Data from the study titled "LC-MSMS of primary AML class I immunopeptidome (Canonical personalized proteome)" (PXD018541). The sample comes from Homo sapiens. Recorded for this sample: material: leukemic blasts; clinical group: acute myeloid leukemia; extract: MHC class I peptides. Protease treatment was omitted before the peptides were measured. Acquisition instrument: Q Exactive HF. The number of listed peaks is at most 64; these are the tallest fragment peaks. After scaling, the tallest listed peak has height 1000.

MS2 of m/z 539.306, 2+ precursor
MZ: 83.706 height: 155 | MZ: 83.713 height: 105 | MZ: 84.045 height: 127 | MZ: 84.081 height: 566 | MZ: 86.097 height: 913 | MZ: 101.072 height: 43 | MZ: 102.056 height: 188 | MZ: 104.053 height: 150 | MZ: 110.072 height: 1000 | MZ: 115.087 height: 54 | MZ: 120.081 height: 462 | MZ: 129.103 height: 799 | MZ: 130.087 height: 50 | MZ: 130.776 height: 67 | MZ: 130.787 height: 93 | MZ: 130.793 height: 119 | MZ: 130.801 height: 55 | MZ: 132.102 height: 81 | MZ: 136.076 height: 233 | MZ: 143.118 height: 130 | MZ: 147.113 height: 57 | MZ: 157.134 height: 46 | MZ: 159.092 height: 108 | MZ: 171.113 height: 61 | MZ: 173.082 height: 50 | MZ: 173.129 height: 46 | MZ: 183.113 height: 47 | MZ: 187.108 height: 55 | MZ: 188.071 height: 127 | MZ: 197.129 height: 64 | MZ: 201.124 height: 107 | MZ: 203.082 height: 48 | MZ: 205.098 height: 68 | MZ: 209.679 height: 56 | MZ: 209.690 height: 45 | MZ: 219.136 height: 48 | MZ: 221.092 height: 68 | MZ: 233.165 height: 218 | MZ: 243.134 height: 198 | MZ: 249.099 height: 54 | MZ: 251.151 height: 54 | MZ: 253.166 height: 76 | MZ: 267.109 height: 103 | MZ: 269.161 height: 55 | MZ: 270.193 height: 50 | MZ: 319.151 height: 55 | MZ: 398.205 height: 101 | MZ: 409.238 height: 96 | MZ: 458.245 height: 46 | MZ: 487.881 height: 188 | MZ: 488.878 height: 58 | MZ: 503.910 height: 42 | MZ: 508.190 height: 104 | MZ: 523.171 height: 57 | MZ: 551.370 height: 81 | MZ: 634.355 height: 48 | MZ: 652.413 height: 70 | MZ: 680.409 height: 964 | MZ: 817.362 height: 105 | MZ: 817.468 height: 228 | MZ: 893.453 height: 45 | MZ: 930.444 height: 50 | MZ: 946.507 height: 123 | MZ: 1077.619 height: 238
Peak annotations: [(132.102, "y_1 +L"), (398.205, "y_3 +HE"), (270.193, "b_2 +LR"), (551.370, "b_5 +APL"), (680.409, "b_6 +E"), (817.468, "b_7 +H"), (409.238, "b_7++"), (946.507, "b_8 +E"), (243.134, "y_2-H2O"), (253.166, "b_2-NH3"), (652.413, "a_6"), (84.045, "imm. E-H2O"), (86.097, "imm. L/I"), (102.056, "imm. E"), (110.072, "imm. H")]
Suggested sequence: LRAPLEHEL
Match confidence: high, 95%
Not ruled out: none close
Matched intensity: 43%
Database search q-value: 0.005
Protein: Chloride intracellular channel protein 3 (CLIC3, O95833)
Location: 142-150
Taxon: Homo sapiens
Residues whose order the peaks leave open: L1-R2, A3-L5